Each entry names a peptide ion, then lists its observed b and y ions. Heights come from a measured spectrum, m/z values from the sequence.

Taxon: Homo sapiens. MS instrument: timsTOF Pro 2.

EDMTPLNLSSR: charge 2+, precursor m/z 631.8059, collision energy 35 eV
mass=245.077 | rel=93 | annotation=b2,
mass=349.183 | rel=10 | annotation=y3,
mass=376.117 | rel=78 | annotation=b3,
mass=462.267 | rel=67 | annotation=y4,
mass=477.165 | rel=35 | annotation=b4,
mass=576.310 | rel=41 | annotation=y5,
mass=689.394 | rel=58 | annotation=y6,
mass=786.447 | rel=100 | annotation=y7,
mass=887.495 | rel=65 | annotation=y8,
mass=1018.535 | rel=65 | annotation=y9,
mass=1133.562 | rel=64 | annotation=y10

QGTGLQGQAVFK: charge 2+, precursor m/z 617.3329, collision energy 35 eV
mass=294.181 | rel=34 | annotation=y2,
mass=393.250 | rel=27 | annotation=y3,
mass=464.287 | rel=34 | annotation=y4,
mass=585.299 | rel=29 | annotation=b6,
mass=592.345 | rel=43 | annotation=y5,
mass=649.367 | rel=100 | annotation=y6,
mass=770.379 | rel=36 | annotation=b8,
mass=777.425 | rel=22 | annotation=y7,
mass=890.509 | rel=21 | annotation=y8,
mass=947.531 | rel=39 | annotation=y9,
mass=1048.579 | rel=17 | annotation=y10,
mass=1105.600 | rel=61 | annotation=y11

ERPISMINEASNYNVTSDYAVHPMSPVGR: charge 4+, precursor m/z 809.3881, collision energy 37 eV
mass=372.197 | rel=10 | annotation=y7²⁺,
mass=440.727 | rel=100 | annotation=y8²⁺,
mass=496.288 | rel=39 | annotation=b4,
mass=535.769 | rel=91 | annotation=b9²⁺,
mass=583.320 | rel=19 | annotation=b5,
mass=607.311 | rel=91 | annotation=y11²⁺,
mass=714.360 | rel=30 | annotation=b6,
mass=743.387 | rel=32 | annotation=y7,
mass=753.356 | rel=54 | annotation=b13²⁺,
mass=758.864 | rel=58 | annotation=y14²⁺,
mass=808.398 | rel=56 | annotation=y15²⁺,
mass=827.444 | rel=52 | annotation=b7,
mass=865.420 | rel=96 | annotation=y16²⁺,
mass=880.446 | rel=46 | annotation=y8,
mass=946.952 | rel=50 | annotation=y17²⁺,
mass=1047.489 | rel=57 | annotation=y19²⁺,
mass=1070.530 | rel=8 | annotation=b9,
mass=1083.008 | rel=76 | annotation=y20²⁺,
mass=1128.516 | rel=39 | annotation=b20²⁺,
mass=1228.599 | rel=60 | annotation=b11,
mass=1342.642 | rel=51 | annotation=b12